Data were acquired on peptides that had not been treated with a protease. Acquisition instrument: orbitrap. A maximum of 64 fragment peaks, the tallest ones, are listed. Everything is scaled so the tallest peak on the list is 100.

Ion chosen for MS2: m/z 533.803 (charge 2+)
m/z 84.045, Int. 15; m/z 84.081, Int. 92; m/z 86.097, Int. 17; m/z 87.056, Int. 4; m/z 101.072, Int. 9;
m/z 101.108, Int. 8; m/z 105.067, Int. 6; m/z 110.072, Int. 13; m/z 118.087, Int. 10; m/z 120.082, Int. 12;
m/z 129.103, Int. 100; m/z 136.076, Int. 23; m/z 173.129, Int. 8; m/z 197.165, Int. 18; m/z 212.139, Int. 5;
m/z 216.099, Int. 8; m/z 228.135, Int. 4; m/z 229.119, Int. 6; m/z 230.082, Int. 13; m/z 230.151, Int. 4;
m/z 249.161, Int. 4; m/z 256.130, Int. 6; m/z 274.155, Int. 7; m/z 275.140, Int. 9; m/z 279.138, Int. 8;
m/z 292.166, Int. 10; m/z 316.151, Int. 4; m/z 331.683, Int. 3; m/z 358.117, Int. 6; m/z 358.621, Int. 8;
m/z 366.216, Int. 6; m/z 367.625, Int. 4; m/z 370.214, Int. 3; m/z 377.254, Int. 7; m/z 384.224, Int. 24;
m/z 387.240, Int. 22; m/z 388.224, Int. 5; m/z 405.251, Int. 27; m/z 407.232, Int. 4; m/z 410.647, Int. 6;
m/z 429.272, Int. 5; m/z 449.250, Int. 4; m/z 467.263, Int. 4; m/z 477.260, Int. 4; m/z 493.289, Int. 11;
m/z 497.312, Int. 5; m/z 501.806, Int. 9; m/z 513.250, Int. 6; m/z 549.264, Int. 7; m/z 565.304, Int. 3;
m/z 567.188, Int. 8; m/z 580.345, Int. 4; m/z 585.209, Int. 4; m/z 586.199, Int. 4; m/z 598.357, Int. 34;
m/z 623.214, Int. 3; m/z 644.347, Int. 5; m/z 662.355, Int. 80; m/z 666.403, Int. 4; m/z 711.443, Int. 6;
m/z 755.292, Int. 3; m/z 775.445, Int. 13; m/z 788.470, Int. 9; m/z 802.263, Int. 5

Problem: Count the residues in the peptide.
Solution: Number of residues: 9.

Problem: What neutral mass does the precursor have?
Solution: The m/z less the proton mass (1.00728), all multiplied by 2, is 1065.591 Da.

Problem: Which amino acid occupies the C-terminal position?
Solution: Leucine or isoleucine, i.e. L/I.

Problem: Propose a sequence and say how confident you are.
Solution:
1) KYIPGTKM(ox)I (0.99)

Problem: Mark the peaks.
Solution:
immonium K-NH3: 84.081
immonium L/I: 86.097
a1+: 101.108
immonium Y: 136.076
internal-PGT: 256.130
b2-H2O+: 274.155
b2-NH3+: 275.140
y2+: 279.138
b2+: 292.166
y6++: 331.683
a3+: 377.254
internal-PGTK: 384.224
b3-H2O+: 387.240
y7++: 388.224
b3+: 405.251
y3+: 407.232
precursor-CH4SO++: 501.806
y5+: 565.304
y6-CH4SO+: 598.357
y6-H2O+: 644.347
y6+: 662.355
y7-CH4SO+: 711.443
y7+: 775.445
b7+: 788.470

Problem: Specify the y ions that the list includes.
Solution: y2, y3, y5, y6 and y7.

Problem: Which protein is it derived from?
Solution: Cytochrome c (CYCS, P99999), residues 74 to 82 (shared; other genes: 2).

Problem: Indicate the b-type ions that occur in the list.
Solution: b2, b3 and b7.